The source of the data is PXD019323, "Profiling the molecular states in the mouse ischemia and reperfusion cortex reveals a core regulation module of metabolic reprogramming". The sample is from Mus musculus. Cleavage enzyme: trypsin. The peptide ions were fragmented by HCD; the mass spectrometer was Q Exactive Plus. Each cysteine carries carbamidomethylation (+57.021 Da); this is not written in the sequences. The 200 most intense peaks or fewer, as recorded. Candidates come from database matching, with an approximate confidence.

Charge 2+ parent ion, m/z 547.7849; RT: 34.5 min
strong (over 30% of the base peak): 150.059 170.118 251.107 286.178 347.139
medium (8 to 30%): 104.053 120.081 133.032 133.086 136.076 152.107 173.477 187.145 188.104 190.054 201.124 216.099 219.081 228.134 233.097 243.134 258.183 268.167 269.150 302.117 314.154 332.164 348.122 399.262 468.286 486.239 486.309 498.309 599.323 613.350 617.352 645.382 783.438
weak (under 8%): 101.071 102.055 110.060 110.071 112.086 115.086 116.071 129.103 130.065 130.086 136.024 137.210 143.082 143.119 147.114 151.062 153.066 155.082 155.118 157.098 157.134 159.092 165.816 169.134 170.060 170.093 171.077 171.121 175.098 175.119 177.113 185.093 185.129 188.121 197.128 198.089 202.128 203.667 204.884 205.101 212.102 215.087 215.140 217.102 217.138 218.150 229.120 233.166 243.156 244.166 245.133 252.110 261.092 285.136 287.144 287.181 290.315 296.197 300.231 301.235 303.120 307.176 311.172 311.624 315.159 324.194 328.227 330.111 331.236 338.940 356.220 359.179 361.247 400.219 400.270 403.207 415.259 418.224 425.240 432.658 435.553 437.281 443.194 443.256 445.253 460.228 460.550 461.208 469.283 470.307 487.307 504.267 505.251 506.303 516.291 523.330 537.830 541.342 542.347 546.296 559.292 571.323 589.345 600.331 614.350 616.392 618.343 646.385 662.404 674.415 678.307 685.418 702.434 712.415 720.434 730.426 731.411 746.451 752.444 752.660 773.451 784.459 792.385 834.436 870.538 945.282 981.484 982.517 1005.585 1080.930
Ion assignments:
147.11  y1
361.25  y2
834.44  y6
981.48  y7
332.16  b3
461.21  b4
129.10  y1-H2O
130.09  y1-NH3
197.13  b2-CH4SO
268.17  b3-CH4SO
314.15  b3-H2O
443.19  b4-H2O
102.06  E immonium
104.05  M immonium
315.16  b3-H2O M+1
Likeliest peptide: LM[Oxidation]AECLK[hydroxyisobutyryl]K
Reliability: 40%
Alternatives: none in contention